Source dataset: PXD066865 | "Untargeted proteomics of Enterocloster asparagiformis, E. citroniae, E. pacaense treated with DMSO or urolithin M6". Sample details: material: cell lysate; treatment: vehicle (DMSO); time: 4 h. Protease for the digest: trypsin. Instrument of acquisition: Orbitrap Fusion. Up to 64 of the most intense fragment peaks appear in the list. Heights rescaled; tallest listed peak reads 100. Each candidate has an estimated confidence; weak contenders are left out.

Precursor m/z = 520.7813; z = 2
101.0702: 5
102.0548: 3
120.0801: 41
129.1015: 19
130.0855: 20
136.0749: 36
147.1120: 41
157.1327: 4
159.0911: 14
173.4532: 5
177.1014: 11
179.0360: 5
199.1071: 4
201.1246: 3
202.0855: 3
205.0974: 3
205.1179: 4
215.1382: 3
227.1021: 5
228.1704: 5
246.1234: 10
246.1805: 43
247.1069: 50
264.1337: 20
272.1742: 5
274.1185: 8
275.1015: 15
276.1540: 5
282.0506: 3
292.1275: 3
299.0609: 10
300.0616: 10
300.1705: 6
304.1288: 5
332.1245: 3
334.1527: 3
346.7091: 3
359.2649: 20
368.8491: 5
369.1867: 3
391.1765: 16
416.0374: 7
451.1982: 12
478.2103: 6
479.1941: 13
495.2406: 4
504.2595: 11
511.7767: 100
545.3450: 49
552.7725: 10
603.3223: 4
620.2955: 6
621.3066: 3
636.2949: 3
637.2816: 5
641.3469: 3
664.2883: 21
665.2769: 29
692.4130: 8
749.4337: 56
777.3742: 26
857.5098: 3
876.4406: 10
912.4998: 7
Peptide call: QYGFWIVK
Estimated confidence: 0.99
Other candidates: none
Mods: none
Molecular formula: C53H73N11O11
Calculated mass: 1039.5491 Da
Precursor mass error: -1.0 ppm
Explained intensity: 77%
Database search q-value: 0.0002
Organism: [Clostridium] asparagiforme
Precursor neutral mass: 1039.548 Da
Order taken from the database: none
Annotation:
101.0702	a1
120.0801	Imm-F
129.1015	y1-H2O
130.0855	y1-NH3
136.0749	Imm-Y
147.1120	y1
159.0911	Imm-W
177.1014	int GF-CO
205.0974	int GF
228.1704	y2-H2O
246.1805	y2
264.1337	a2
272.1742	int WI-CO
274.1185	b2-H2O
275.1015	b2-NH3
292.1275	b2
300.1705	int WI
332.1245	b3-NH3
334.1527	int FW
346.7091	y5++
359.2649	y3
391.1765	int GFW
478.2103	b4-H2O
479.1941	b4-NH3
504.2595	int GFWI
511.7767	prec-H2O++
545.3450	y4
664.2883	b5-H2O
665.2769	b5-NH3
692.4130	y5
749.4337	y6
777.3742	b6-H2O
876.4406	b7-H2O
912.4998	y7